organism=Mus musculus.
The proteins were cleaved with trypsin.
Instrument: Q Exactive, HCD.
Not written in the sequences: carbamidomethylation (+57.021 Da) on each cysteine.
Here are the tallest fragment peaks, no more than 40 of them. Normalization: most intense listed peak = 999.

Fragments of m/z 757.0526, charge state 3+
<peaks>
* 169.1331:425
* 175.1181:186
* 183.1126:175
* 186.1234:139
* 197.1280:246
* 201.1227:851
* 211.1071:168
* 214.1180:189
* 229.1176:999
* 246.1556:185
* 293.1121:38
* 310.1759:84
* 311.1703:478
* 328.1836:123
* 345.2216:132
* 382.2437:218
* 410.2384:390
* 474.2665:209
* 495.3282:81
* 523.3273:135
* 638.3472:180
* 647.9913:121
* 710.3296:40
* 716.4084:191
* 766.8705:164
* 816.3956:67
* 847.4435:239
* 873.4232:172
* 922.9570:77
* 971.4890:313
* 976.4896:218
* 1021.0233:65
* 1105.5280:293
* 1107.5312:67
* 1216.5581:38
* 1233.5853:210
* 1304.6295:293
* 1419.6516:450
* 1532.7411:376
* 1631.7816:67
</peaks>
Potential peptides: {"EVVPVNVLDAQEEMK(+114.04)EVAR": "very high, 99%"}
Monoisotopic mass: 2268.1420 Da
Precursor mass error: -2.7 ppm
Bonds covered: 17 of 18
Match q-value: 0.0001
Protein match: Bifunctional glutamate/proline--tRNA ligase (Eprs1, Q8CGC7)
Position in protein: 514-532
Protein's organism: Mus musculus
Measured neutral mass: 2268.136 Da
Residues the ladder does not order: E1-V2
Marked peaks:
internal VP-CO: 169.1331
y1: 175.1181
internal VN-CO: 186.1234
internal VP: 197.1280
a2: 201.1227
b2-H2O: 211.1071
internal VN: 214.1180
b2: 229.1176
y2: 246.1556
b3-H2O: 310.1759
internal PVN: 311.1703
b3: 328.1836
y3: 345.2216
internal VPVN: 410.2384
y4: 474.2665
b6: 638.3472
y16^3: 647.9913
y11^2: 710.3296
y5: 716.4084
y12^2: 766.8705
y13^2: 816.3956
y6: 847.4435
y14^2: 873.4232
y15^2: 922.9570
y16^2: 971.4890
y7: 976.4896
y17^2: 1021.0233
y8: 1105.5280
y9-NH3: 1216.5581
y9: 1233.5853
y10: 1304.6295
y11: 1419.6516
y12: 1532.7411
y13: 1631.7816